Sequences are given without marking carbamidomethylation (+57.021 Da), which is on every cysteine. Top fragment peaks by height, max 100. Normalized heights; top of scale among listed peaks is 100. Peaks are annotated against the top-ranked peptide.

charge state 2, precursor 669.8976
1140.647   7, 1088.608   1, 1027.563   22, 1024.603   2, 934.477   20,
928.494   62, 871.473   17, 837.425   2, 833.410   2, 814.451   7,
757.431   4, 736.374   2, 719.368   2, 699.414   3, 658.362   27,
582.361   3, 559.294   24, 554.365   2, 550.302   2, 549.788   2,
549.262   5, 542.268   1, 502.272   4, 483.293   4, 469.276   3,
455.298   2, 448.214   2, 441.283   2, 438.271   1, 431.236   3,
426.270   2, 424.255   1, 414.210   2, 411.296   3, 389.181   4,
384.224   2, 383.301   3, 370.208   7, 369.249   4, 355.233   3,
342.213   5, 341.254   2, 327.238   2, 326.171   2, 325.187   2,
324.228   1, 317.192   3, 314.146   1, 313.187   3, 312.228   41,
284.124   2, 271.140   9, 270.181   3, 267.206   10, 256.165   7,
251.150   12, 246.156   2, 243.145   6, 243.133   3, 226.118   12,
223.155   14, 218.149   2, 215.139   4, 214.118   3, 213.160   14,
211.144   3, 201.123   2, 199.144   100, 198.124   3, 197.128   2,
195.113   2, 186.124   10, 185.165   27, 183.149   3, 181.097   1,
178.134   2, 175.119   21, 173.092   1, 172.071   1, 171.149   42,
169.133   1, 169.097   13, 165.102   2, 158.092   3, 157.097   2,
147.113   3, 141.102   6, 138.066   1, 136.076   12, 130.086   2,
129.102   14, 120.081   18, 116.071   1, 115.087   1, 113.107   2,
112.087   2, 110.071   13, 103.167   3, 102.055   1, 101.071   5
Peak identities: 112.087 [R-NH3 immonium]; 129.102 [internal VG-CO]; 157.097 [internal VG]; 158.092 [y1-NH3+]; 171.149 [a2+]; 172.071 [internal GGG]; 175.119 [y1+]; 185.165 [internal VI-CO]; 199.144 [b2+]; 213.160 [internal VI]; 214.118 [internal VGG]; 246.156 [y2+]; 256.165 [internal GVV]; 270.181 [internal IVG]; 271.140 [internal VGGG]; 312.228 [b3+]; 313.187 [internal GGVV]; 314.146 [internal GANA]; 317.192 [y3+]; 369.249 [internal VIVG]; 383.301 [a4+]; 411.296 [b4+]; 414.210 [y4-NH3+]; 431.236 [y4+]; 502.272 [y5+]; 542.268 [y6-NH3+]; 554.365 [a7+]; 559.294 [y6+]; 582.361 [b7+]; 658.362 [y7+]; 757.431 [y8+]; 814.451 [y9+]; 871.473 [y10+]; 928.494 [y11+]; 1027.563 [y12+]; 1140.647 [y13+]
Candidate peptides:
* VVIVGGGVVGANAAR - 99%
Modifications: none; Formula: C58H103N19O17; Calculated mass: 1337.7779 Da; Precursor mass error: +2.0 ppm; Explained intensity: 65%; Bond coverage: 13 of 14; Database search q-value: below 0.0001; Protein: Alanine dehydrogenase (aladh, B6ENN0); Organism: Aliivibrio salmonicida

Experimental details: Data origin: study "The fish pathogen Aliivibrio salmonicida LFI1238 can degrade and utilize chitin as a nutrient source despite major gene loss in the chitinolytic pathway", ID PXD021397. The sample material stems from Aliivibrio salmonicida LFI1238. The sample: strain: LFI1238; medium: minimal medium with 1% beta-chitin as sole carbon source; time: mid-exponential phase. The sample was digested using trypsin. The instrument was Q Exactive, and the fragmentation method was HCD.